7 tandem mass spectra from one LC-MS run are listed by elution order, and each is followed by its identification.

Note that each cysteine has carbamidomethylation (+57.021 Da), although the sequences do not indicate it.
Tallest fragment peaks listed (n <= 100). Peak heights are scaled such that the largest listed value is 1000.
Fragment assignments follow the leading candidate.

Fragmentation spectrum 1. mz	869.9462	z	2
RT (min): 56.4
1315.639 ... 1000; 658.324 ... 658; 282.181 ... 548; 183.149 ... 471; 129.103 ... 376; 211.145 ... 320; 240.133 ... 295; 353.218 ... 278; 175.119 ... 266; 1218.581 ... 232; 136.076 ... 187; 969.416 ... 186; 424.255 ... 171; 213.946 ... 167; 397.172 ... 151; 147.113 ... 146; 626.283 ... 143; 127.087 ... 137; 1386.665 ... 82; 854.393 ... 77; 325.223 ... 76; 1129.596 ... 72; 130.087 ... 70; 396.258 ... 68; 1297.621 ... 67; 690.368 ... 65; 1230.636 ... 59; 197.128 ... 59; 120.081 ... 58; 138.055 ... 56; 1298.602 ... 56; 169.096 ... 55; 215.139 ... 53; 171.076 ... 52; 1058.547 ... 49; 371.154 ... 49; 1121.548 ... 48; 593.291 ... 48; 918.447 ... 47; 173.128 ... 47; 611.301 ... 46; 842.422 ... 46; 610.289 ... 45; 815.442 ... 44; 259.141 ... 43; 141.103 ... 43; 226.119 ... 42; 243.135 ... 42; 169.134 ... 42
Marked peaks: 147.11 y1 +K; 690.37 y6; 1218.58 y11; 1315.64 y12 +P; 658.32 y12^2+; 1386.67 y13 +A; 240.13 b3 +AAP; 353.22 b4 +I; 424.26 b5 +A; 129.10 y1-18; 130.09 y1-17; 1297.62 y12-18; 1298.60 y12-17; 815.44 b9-18; 325.22 a4; 396.26 a5; 141.10 AP-28 internal; 169.10 AP internal; 183.15 PI-28 internal; 211.15 PI internal; 282.18 API internal; 626.28 PPNTTD internal
Possible identities: {"AAPIAPPNTTDVEDSIK": "fairly high"}
Formula: C75H123N19O28; Theoretical neutral mass: 1737.8785 Da; Bonds covered: 6 of 16; Species: Dreissena polymorpha; Precursor neutral mass: 1737.878 Da

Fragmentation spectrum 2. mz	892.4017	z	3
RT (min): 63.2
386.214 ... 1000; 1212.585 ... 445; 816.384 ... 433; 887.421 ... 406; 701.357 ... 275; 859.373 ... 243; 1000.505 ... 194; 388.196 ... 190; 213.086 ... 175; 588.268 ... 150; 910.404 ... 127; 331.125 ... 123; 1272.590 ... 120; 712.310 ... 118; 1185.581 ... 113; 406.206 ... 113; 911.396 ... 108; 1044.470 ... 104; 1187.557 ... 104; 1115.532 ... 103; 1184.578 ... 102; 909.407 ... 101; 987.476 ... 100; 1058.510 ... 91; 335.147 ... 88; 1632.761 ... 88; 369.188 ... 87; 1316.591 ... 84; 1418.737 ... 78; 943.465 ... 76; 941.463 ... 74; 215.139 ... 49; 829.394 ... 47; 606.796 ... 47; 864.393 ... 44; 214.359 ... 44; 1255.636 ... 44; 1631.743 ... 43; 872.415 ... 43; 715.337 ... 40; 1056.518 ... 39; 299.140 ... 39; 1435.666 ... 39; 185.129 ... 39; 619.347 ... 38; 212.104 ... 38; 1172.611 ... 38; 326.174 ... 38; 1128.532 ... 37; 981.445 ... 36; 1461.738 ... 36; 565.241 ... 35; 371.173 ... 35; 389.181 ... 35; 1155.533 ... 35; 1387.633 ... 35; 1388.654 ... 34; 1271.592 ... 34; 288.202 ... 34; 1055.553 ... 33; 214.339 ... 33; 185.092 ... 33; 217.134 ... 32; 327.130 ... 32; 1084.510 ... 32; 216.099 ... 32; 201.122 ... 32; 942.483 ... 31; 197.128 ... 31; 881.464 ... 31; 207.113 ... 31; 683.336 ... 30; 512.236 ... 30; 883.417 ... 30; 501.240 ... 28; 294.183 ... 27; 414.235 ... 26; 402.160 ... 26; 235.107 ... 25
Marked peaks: 335.15 y2 +CR; 565.24 y4 +TE; 712.31 y5 +F; 859.37 y6 +F; 987.48 y7 +K; 1058.51 y8 +A; 1187.56 y9 +E; 1316.59 y10 +E; 1387.63 y11 +A; 1631.74 y13 +PF; 816.38 y13^2+; 216.10 b2 +TN; 331.13 b3 +D; 402.16 b4 +A; 715.34 b7 +GKQ; 1044.47 b10 +EAE; 1128.53 y19-18^2+
Possible identities: {"TNDAGKQEAEPFAEEAKFFTECR": "fairly high"}
Formula: C115H171N31O41S; Theoretical neutral mass: 2674.1969 Da; Bonds covered: 14 of 22; Species: Dreissena polymorpha; Precursor neutral mass: 2674.183 Da

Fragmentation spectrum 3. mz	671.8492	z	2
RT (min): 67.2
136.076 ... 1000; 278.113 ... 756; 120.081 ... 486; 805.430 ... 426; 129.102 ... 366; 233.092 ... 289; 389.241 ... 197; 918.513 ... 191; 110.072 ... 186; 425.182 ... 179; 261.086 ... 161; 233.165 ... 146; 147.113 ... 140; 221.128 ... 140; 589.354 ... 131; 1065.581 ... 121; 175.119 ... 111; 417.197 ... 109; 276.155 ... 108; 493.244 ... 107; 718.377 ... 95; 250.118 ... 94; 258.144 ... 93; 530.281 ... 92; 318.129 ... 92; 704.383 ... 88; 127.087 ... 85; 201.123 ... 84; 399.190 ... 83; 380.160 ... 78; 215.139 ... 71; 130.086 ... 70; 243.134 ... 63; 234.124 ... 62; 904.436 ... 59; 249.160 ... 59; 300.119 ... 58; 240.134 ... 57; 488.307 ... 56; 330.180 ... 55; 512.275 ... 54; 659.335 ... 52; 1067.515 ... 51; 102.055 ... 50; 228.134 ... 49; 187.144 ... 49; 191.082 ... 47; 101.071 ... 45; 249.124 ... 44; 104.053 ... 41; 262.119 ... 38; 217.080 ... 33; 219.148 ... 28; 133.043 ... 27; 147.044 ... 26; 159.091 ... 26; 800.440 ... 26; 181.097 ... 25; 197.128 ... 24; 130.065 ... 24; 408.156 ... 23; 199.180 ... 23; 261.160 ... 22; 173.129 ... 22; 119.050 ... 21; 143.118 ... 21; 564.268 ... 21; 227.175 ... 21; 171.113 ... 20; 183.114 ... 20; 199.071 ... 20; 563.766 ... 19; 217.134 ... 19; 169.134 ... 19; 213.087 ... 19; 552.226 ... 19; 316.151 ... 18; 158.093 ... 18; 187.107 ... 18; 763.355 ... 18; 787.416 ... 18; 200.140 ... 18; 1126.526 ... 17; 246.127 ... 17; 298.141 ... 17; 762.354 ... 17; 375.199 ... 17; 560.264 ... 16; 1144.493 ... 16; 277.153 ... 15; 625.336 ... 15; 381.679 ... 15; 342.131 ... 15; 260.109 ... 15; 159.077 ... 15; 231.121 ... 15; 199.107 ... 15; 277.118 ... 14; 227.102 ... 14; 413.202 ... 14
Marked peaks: 147.11 y1 +K; 276.16 y2 +E; 389.24 y3 +I; 488.31 y4 +V; 589.35 y5 +T; 704.38 y6 +D; 805.43 y7 +T; 918.51 y8 +I; 1065.58 y9 +F; 278.11 b2 +YN; 425.18 b3 +F; 129.10 y1-18; 130.09 y1-17; 258.14 y2-18; 787.42 y7-18; 261.09 b2-17; 408.16 b3-17; 250.12 a2; 173.13 TV-28 internal; 183.11 TV-18 internal; 187.14 IT-28 internal; 197.13 IT-18 internal; 199.07 TD-18 internal; 201.12 TV internal; 215.14 IT internal; 217.08 TD internal; 233.17 FI-28 internal; 234.12 NF-28 internal; 243.13 IE internal; 261.16 FI internal; 262.12 NF internal; 298.14 DTV-18 internal; 300.12 TDT-18 internal; 316.15 DTV internal; 318.13 TDT internal; 417.20 TDTV internal; 102.06 immonium E; 120.08 immonium F; 136.08 immonium Y
Possible identities: {"YNFITDTVIEK": "high"}
Formula: C62H95N13O20; Theoretical neutral mass: 1341.6816 Da; Bonds covered: 9 of 10; Species: Dreissena polymorpha; Precursor neutral mass: 1341.684 Da

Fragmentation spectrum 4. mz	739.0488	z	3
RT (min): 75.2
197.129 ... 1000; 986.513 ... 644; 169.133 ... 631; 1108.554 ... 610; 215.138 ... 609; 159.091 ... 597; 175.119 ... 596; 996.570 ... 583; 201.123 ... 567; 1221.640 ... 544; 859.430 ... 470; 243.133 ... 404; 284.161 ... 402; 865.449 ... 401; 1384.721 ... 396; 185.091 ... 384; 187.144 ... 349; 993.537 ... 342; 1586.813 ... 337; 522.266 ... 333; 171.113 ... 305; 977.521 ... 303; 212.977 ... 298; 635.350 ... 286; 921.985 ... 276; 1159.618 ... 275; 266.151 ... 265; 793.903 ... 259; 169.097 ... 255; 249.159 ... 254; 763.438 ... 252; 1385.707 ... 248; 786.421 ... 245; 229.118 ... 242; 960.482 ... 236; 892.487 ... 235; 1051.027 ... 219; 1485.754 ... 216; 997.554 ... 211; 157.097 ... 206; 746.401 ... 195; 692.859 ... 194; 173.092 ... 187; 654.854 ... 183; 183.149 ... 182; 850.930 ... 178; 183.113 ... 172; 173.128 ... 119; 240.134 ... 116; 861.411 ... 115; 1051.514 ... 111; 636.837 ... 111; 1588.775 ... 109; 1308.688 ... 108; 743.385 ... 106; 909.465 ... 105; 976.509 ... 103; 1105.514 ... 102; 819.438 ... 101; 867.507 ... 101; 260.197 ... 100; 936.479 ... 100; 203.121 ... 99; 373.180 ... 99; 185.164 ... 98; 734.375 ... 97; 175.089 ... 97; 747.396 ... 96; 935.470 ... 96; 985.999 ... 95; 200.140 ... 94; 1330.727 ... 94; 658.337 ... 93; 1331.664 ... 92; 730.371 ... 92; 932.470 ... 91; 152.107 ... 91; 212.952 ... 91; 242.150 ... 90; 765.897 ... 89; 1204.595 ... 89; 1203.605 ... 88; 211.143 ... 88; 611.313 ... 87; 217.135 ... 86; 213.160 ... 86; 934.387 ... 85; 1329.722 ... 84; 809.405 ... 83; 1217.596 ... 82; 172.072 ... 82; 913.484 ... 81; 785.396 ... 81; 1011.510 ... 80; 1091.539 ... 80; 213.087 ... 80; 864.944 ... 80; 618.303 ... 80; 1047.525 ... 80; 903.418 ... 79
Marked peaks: 175.12 y1 +R; 522.27 y4 +AFE; 635.35 y5 +I; 763.44 y6 +K; 892.49 y7 +E; 993.54 y8 +T; 1108.55 y9 +D; 1221.64 y10 +L; 1384.72 y11 +Y; 692.86 y11^2+; 1485.75 y12 +T; 743.39 y12^2+; 1586.81 y13 +T; 793.90 y13^2+; 859.43 y14^2+ +M; 1051.51 y18^2+; 215.14 b2 +LT; 730.37 b7; 976.51 y8-17; 1091.54 y9-17; 734.38 y12-18^2+; 785.40 y13-17^2+; 850.93 y14-17^2+; 197.13 b2-18; 284.16 b3-18; 611.31 b6-18; 1204.60 b11-18; 187.14 a2
Possible identities: {"LTSPVMTTYLDTEKIAFER": "high"}
Formula: C99H159N23O32S; Theoretical neutral mass: 2214.1242 Da; Bonds covered: 14 of 18; Species: Dreissena polymorpha; Precursor neutral mass: 2214.125 Da

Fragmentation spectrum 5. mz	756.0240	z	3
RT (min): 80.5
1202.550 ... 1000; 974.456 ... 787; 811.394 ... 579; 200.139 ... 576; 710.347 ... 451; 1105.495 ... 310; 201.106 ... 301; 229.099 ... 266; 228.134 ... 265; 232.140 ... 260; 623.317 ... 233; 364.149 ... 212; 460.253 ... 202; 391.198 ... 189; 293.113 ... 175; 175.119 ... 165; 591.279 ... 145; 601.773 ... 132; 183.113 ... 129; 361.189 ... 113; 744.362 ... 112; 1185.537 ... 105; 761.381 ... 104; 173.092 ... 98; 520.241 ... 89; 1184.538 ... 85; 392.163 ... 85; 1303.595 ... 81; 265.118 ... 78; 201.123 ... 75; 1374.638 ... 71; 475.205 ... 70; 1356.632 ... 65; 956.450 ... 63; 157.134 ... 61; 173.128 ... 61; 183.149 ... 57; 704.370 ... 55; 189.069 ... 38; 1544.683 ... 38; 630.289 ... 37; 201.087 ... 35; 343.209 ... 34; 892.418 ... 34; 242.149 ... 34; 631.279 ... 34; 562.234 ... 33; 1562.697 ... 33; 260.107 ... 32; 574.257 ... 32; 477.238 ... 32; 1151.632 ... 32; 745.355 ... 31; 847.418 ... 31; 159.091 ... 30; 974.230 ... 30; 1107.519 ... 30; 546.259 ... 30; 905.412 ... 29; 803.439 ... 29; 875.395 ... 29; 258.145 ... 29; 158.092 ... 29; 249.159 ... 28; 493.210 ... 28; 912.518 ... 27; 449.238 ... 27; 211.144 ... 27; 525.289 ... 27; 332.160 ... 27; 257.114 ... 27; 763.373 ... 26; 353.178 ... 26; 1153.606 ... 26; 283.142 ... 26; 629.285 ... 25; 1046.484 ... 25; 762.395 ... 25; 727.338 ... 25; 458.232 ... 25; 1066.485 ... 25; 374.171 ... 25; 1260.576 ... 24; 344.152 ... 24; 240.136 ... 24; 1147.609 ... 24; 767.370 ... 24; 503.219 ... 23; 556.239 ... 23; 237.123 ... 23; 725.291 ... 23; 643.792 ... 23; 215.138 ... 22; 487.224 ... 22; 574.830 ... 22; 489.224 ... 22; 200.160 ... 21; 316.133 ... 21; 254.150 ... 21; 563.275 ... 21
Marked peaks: 175.12 y1 +R; 232.14 y2 +G; 361.19 y3 +E; 460.25 y4 +V; 623.32 y5 +Y; 710.35 y6 +S; 811.39 y7 +T; 974.46 y8 +Y; 1105.50 y9 +M; 1202.55 y10 +P; 601.77 y10^2+; 1303.60 y11 +T; 1374.64 y12 +A; 1562.70 y14 +GM; 228.13 b2 +NL; 391.20 b3 +Y; 520.24 b4 +E; 591.28 b5 +A; 704.37 b6 +I; 761.38 b7 +G; 892.42 b8 +M; 158.09 y1-17; 344.15 y3-17; 956.45 y8-18; 1184.54 y10-18; 1185.54 y10-17; 643.79 y11-17^2+; 1356.63 y12-18; 1544.68 y14-18; 374.17 b3-17; 503.22 b4-17; 574.26 b5-17; 744.36 b7-17; 875.40 b8-17; 1046.48 b10-18; 200.14 a2; 173.09 AT internal; 189.07 GM internal; 201.09 EA internal; 201.11 PM-28 internal; 229.10 PM internal; 237.12 YT-28 internal; 242.15 AIG internal; 260.11 GMA internal; 265.12 YT internal; 293.11 YE internal; 364.15 YEA internal; 392.16 PMY internal; 477.24 LYEA internal; 493.21 TPMY internal
Possible identities: {"NLYEAIGMATPMYTSYVEGR": "high"}
Formula: C100H152N24O32S2; Theoretical neutral mass: 2265.0446 Da; Bonds covered: 18 of 19; Species: Dreissena polymorpha; Precursor neutral mass: 2265.050 Da

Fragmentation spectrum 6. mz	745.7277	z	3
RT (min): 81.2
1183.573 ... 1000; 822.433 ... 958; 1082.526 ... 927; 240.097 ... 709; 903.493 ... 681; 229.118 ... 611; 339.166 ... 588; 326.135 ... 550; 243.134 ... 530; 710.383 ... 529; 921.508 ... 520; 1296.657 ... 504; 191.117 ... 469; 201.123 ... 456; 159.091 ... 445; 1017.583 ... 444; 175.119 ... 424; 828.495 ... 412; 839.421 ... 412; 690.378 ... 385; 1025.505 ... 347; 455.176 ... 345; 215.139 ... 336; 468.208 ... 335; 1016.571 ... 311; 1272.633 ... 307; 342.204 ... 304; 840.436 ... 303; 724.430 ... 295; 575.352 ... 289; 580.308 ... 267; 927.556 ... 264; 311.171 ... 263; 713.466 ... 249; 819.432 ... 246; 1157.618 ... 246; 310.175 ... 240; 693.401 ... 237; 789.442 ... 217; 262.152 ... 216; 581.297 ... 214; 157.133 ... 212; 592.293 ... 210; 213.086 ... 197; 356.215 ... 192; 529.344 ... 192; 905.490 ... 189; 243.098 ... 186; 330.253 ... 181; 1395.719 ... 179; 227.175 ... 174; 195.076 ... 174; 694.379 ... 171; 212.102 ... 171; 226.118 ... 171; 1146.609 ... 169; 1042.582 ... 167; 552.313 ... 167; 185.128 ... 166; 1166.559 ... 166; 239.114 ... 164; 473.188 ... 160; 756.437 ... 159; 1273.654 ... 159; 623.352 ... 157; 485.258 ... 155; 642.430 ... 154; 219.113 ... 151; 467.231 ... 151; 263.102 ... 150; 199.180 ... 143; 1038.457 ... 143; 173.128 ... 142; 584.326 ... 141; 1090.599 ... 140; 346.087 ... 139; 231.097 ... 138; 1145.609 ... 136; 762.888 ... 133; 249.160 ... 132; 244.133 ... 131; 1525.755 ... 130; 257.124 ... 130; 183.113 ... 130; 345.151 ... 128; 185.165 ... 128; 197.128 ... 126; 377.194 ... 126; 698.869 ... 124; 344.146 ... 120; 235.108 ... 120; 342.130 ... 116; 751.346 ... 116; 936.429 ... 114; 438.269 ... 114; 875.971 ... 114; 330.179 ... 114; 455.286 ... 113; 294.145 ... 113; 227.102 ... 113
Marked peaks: 310.18 y2 +YK; 438.27 y3 +K; 552.31 y4 +N; 623.35 y5 +A; 710.38 y6 +S; 839.42 y7 +E; 1025.51 y8 +W; 1082.53 y9 +G; 1183.57 y10 +T; 592.29 y10^2+; 1296.66 y11 +L; 1395.72 y12 +V; 762.89 y13^2+ +E; 819.43 y14^2+ +L; 875.97 y15^2+ +L; 257.12 b2 +QQ; 840.44 b7; 1166.56 y10-17; 239.11 b2-18; 240.10 b2-17; 339.17 b3-17; 468.21 b4-17; 580.31 b5-18; 581.30 b5-17; 694.38 b6-17; 822.43 b7-18; 921.51 b8-18; 197.13 LT-18 internal; 199.18 LL-28 internal; 201.12 VE-28 internal; 215.14 LT internal; 227.18 LL internal; 229.12 VE internal; 243.13 EL internal; 342.20 VEL internal; 356.22 ELL internal; 455.29 VELL internal; 485.26 ELLE internal; 159.09 immonium W
Possible identities: {"QQVELLEVLTGWESANKYK": "high"}
Formula: C101H159N25O32; Theoretical neutral mass: 2234.1583 Da; Bonds covered: 15 of 18; Species: Dreissena polymorpha; Precursor neutral mass: 2234.161 Da

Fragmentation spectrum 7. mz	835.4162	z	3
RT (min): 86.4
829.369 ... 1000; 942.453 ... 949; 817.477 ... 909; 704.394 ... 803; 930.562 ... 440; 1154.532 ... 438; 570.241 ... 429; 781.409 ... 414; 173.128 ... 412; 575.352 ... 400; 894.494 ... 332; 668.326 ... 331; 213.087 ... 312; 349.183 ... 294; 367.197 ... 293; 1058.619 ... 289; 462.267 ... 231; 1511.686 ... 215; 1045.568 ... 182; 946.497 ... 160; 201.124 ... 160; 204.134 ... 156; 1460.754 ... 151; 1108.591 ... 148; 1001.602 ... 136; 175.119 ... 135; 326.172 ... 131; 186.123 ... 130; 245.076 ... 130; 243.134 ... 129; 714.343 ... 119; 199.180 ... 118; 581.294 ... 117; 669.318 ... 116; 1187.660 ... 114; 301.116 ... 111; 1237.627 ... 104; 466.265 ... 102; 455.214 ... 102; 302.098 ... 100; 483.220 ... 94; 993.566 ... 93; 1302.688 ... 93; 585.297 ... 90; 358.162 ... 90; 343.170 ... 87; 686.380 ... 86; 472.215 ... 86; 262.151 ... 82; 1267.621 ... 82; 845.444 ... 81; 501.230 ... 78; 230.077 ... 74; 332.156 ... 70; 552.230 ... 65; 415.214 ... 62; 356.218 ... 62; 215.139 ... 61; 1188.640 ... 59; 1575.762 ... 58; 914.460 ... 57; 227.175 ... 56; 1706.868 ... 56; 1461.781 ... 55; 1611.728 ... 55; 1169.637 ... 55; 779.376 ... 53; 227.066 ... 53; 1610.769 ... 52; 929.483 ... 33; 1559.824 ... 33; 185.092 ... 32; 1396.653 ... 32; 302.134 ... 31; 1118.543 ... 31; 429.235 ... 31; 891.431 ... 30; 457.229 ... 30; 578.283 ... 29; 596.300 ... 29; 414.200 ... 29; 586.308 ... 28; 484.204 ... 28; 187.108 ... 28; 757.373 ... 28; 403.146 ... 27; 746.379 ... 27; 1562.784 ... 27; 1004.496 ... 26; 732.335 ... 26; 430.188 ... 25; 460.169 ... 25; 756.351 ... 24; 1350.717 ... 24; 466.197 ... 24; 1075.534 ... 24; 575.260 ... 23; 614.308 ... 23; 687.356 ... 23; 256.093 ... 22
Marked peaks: 204.13 y2 +GK; 367.20 y3 +Y; 466.27 y4 +V; 581.29 y5 +D; 668.33 y6 +S; 781.41 y7 +I; 894.49 y8 +I; 993.57 y9 +V; 1108.59 y10 +D; 1237.63 y11 +E; 1350.72 y12 +L; 1562.78 y14 +PD; 343.17 b3 +RAD; 472.22 b4 +E; 585.30 b5 +L; 714.34 b6 +E; 829.37 b7 +D; 942.45 b8 +L; 1154.53 b10 +PD; 1267.62 b11 +L; 1396.65 b12 +E; 1511.69 b13 +D; 756.35 b13^2+; 1610.77 b14 +V; 186.12 y2-18; 187.11 y2-17; 914.46 a8; 302.13 SDV internal; 326.17 DLP internal; 358.16 DEL internal; 429.24 IISD internal; 455.21 EDLP internal; 457.23 LEDV internal; 570.24 PDLED internal
Possible identities: {"RADELEDLPDLEDVIISDVYGK": "high"}
Formula: C109H174N26O41; Theoretical neutral mass: 2503.2330 Da; Bonds covered: 17 of 21; Species: Dreissena polymorpha; Precursor neutral mass: 2503.227 Da

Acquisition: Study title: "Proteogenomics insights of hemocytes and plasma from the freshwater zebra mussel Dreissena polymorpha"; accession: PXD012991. The sample was prepared from Dreissena polymorpha. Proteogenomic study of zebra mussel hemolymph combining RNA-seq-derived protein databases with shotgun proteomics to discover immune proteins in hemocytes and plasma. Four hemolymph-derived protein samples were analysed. enzyme=trypsin. The mass spectrometer used for acquisition was Q Exactive.